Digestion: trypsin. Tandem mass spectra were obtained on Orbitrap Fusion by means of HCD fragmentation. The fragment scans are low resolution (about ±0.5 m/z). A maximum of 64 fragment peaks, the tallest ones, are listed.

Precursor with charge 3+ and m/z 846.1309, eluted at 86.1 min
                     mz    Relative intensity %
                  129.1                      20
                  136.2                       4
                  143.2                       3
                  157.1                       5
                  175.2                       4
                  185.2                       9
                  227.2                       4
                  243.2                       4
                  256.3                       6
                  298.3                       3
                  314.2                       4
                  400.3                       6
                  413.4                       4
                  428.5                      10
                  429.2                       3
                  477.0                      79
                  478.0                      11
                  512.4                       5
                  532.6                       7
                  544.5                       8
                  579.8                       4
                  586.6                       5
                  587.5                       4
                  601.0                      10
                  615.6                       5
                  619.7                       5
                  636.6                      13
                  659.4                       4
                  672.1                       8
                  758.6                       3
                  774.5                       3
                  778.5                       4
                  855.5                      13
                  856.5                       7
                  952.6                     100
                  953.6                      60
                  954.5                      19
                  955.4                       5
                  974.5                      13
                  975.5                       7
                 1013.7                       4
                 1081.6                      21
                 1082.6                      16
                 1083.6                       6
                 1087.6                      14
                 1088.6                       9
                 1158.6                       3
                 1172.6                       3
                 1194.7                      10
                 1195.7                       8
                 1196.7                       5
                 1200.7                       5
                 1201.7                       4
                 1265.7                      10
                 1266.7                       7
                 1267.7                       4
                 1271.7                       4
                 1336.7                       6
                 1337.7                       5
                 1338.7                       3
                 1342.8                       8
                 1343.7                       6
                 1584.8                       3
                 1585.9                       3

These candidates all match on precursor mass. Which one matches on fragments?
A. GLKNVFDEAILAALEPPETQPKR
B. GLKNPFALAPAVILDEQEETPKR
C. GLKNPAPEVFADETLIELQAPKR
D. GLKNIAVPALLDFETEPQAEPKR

Candidate A: GLKNVFDEAILAALEPPETQPKR.

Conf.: almost certain, 99%
Assignments: 143.2 a2 | 157.1 y1-H2O | 175.2 y1 | 400.3 y3 | 413.4 b4 | 428.5 y7^2+ | 477.0 y8^2+ | 512.4 b5 | 544.5 b10^2+ | 601.0 b11^2+ | 636.6 b12^2+ | 659.4 b6 | 672.1 b13^2+ | 758.6 y6 | 774.5 b7 | 855.5 y7 | 856.5 y7 M+1 | 952.6 y8 | 953.6 y8 M+1 | 974.5 b9 | 975.5 b9 M+1 | 1081.6 y9 | 1082.6 y9 M+1 | 1087.6 b10 | 1088.6 b10 M+1 | 1194.7 y10 | 1195.7 y10 M+1 | 1200.7 b11 | 1201.7 b11 M+1 | 1265.7 y11 | 1266.7 y11 M+1 | 1271.7 b12 | 1336.7 y12 | 1337.7 y12 M+1 | 1342.8 b13 | 1343.7 b13 M+1 | 1584.8 b15 | 1585.9 b15 M+1